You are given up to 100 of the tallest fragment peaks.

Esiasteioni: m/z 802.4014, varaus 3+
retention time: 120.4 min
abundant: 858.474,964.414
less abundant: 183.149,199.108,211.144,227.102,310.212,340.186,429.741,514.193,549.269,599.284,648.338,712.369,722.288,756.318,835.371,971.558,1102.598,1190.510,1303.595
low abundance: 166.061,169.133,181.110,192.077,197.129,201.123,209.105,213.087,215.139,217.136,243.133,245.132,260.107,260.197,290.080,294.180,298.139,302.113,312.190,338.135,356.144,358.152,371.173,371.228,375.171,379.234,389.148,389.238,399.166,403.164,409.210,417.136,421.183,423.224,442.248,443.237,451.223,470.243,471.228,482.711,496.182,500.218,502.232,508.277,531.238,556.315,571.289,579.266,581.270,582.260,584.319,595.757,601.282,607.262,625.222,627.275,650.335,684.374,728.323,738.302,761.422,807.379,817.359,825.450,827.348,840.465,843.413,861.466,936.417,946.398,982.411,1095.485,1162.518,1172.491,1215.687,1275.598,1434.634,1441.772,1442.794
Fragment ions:
m/z 181.110: a2
m/z 183.149: int(IP-CO)
m/z 199.108: int(EP-CO)
m/z 209.105: b2
m/z 211.144: int(IP)
m/z 213.087: int(PD)
m/z 215.139: int(IE-CO)
m/z 217.136: int(IM-CO)
m/z 227.102: int(EP)
m/z 243.133: int(IE)
m/z 245.132: int(IM)
m/z 260.107: int(VC(cam))
m/z 260.197: y2
m/z 290.080: int(C(cam)E)
m/z 302.113: int(DW)
m/z 310.212: int(PLV)
m/z 338.135: int(EPE-H2O)
m/z 340.186: int(IEP)
m/z 356.144: int(EPE)
m/z 371.228: y3-H2O
m/z 389.148: int(VC(cam)E)
m/z 389.238: y3
m/z 399.166: int(PDW)
m/z 403.164: int(C(cam)EI)
m/z 421.183: b4
m/z 429.741: y7²⁺
m/z 470.243: int(PLVC(cam))
m/z 471.228: int(PEIM)
m/z 482.711: b8²⁺
m/z 502.232: int(LVC(cam)E)
m/z 514.193: int(PDWD)
m/z 531.238: b9²⁺
m/z 549.269: y4
m/z 579.266: a5
m/z 595.757: b10²⁺
m/z 599.284: int(PLVC(cam)E)
m/z 607.262: b5
m/z 627.275: int(PDWDI)
m/z 648.338: y5
m/z 712.369: int(PLVC(cam)EI)
m/z 722.288: b6
m/z 756.318: int(PDWDIE)
m/z 761.422: y6
m/z 807.379: a7
m/z 817.359: b7-H2O
m/z 835.371: b7
m/z 840.465: y7-H2O
m/z 858.474: y7
m/z 936.417: a8
m/z 946.398: b8-H2O
m/z 964.414: b8
m/z 971.558: y8
m/z 1102.598: y9
m/z 1162.518: a10
m/z 1172.491: b10-H2O
m/z 1190.510: b10
m/z 1215.687: y10
m/z 1275.598: a11
m/z 1303.595: b11
m/z 1434.634: b12
m/z 1441.772: y12
Suggested sequence: AHPDWDIEPEIMIPLVC(cam)EIK
Confidence: very strong, 99%
Elemental formula: C109H169N25O32S2
Calculated monoisotopic mass: 2404.1807 Da
Matched intensity: 88%
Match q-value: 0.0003

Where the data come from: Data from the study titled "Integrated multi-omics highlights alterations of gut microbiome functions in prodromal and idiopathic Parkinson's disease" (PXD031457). Fecal proteins reduced (DTT), alkylated (iodoacetamide), SP3 bead clean-up, trypsin digestion, two peptide elution fractions; nanoLC on Acclaim PepMap C18 coupled via TriVersa NanoMate to Q Exactive HF, full MS 350-1550 m/z at 120,000 resolution, label-free. Experimental condition: organism: human gut metagenome; material: feces. Protein cleavage by trypsin. Mass spectrometer used: Q Exactive HF.